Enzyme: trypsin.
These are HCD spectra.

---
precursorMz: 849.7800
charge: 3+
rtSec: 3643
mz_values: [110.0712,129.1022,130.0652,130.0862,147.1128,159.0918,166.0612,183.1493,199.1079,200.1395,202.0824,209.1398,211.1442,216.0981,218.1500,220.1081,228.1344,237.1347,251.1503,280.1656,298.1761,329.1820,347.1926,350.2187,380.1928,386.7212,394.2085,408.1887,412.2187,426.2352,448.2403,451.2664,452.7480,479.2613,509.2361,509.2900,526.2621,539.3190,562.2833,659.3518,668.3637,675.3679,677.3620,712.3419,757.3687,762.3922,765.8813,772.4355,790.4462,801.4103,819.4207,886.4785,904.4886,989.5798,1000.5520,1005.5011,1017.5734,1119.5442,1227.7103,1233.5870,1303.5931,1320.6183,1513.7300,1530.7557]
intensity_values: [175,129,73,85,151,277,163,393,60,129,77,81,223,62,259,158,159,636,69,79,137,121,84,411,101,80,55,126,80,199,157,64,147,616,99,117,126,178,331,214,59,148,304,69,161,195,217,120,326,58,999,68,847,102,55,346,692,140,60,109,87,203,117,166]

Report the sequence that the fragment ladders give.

The 3+ precursor at m/z 849.7800 corresponds to a neutral mass of 2546.318 Da.

y ions: C-terminus first, starting mass water plus a proton (19.018):
y1 147.1128: +128.0950 = K
y2 218.1500: +71.0372 = A
y3 347.1926: +129.0426 = E
y4 448.2403: +101.0477 = T
y5 562.2833: +114.0430 = N
y6 675.3679: +113.0846 = L/I
y7 762.3922: +87.0243 = S
y8 819.4207: +57.0285 = G
y9 1005.5011: +186.0804 = W
y10 1119.5442: +114.0431 = N
y11 1233.5870: +114.0428 = N
y12 1320.6183: +87.0313 = S
y14 1530.7557: +210.1374 = perhaps L/I + P (order unknown)
Subtract the last y ion from the whole peptide (MH+): 1016.57 = a gap (residues unknown)

Stepping through the b ions from the N-terminus, beginning from a proton (1.007):
b2 237.1347: +236.1274 = perhaps H + V (order unknown)
b3 350.2187: +113.0840 = L/I
b4 479.2613: +129.0426 = E
b6 677.3620: +198.1007 = perhaps P + T (order unknown)
b7 790.4462: +113.0842 = L/I
b8 904.4886: +114.0424 = N
b9 1017.5734: +113.0848 = L/I
b11 1227.7103: +210.1369 = perhaps L/I + P (order unknown)

Reading, N- to C-terminus: [gap 236.1274]LE[gap 198.1007]LNL[gap 210.1369]SNNWGSLNTEAK (unresolved stretches are given as masses). L = Leu or Ile.

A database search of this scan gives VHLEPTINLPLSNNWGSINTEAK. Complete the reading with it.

VH accounts for the 236.1274 gap (calc. 236.127).
PT accounts for the 198.1007 gap (calc. 198.100).
PL accounts for the 210.1369 gap (calc. 210.137).
Total: 2546.313 Da calculated, 2546.318 Da from the precursor.

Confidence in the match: 0.99
Assignments:
y1 147.1128
y2 218.1500
y3 347.1926
y4 448.2403
y5 562.2833
y6 675.3679
y7 762.3922
y8 819.4207
y9 1005.5011
y10 1119.5442
y11 1233.5870
y12 1320.6183
y14 1530.7557
y14++ 765.8813
b2 237.1347
b3 350.2187
b4 479.2613
b6 677.3620
b7 790.4462
b8 904.4886
b8++ 452.7480
b9 1017.5734
b9++ 509.2900
b11 1227.7103
y1-H2O 129.1022
y1-NH3 130.0862
y2-H2O 200.1395
y3-H2O 329.1820
y8-H2O 801.4103
y12-NH3 1303.5931
y14-NH3 1513.7300
y14-NH3++ 757.3687
b6-H2O 659.3518
b7-H2O 772.4355
b7-H2O++ 386.7212
b8-H2O 886.4785
b9-NH3 1000.5520
a2 209.1398
a4 451.2664
a9 989.5798
int. LP-CO 183.1493
int. PT 199.1079
int. SN 202.0824
int. LP 211.1442
int. NT 216.0981
int. IN 228.1344
int. HL 251.1503
int. PLS-H2O 280.1656
int. PLS 298.1761
int. HLE 380.1928
int. PLSN 412.2187
int. PTIN 426.2352
int. PLSNN 526.2621
int. PTINL 539.3190
int. PLSNNW 712.3419
imm. H 110.0712
imm. W 159.0918